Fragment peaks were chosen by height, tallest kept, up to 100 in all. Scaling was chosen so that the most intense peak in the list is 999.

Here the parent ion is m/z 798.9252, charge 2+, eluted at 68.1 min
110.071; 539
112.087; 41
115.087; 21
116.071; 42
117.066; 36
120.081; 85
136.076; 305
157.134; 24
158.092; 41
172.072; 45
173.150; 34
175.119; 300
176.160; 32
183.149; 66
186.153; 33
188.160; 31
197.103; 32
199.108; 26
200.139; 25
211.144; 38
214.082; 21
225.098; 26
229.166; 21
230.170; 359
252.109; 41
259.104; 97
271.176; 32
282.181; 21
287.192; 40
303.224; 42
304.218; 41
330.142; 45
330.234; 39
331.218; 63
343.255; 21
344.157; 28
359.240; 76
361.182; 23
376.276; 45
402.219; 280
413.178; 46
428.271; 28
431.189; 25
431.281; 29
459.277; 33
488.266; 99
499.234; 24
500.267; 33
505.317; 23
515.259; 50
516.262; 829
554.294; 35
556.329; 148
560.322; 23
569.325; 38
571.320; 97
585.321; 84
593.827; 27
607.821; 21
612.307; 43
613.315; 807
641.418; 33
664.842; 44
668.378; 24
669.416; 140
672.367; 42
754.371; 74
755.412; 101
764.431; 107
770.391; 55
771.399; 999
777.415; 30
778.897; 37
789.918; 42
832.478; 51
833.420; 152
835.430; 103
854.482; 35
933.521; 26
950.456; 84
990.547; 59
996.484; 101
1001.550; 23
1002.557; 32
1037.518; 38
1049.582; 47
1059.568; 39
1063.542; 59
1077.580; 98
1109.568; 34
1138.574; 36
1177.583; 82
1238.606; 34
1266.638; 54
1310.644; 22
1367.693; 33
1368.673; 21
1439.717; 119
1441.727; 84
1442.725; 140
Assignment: (tmt)-TQTSADYIEAIR
Est. probability: 99%
Competing matches: none in contention
Chemical formula: C66[13C]4H114N17[15N]O24 | Monoisotopic mass: 1595.8358 Da | Precursor mass error: +0.0 ppm | Matched intensity: 22% | Neutral mass: 1595.836 Da | Residues whose order the peaks leave open: S4-D6, A10-I11
Peaks accounted for: immonium R-NH3 at 112.09; immonium Y at 136.08; y1-NH3 at 158.09; y1 at 175.12; tag ion at 230.17; y2-NH3 at 271.18; a1 at 303.22; b1 at 331.22; y3 at 359.24; a2 at 431.28; b2 at 459.28; b3 at 560.32; y6 at 764.43; p-H2O++ at 789.92; b6 at 833.42; b7 at 996.48; y9 at 1037.52; b8 at 1109.57; y10 at 1138.57; b9 at 1238.61; y11 at 1266.64

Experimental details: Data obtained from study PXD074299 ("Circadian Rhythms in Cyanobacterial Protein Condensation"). The sample analysed here came from Synechococcus elongatus PCC 7942 = FACHB-805. Experimental condition: strain: PCC 7942; time: dawn; extract: insoluble pellet fraction. Proteolysis was carried out with trypsin. The spectra come from Orbitrap Fusion Lumos, and fragmentation was by HCD.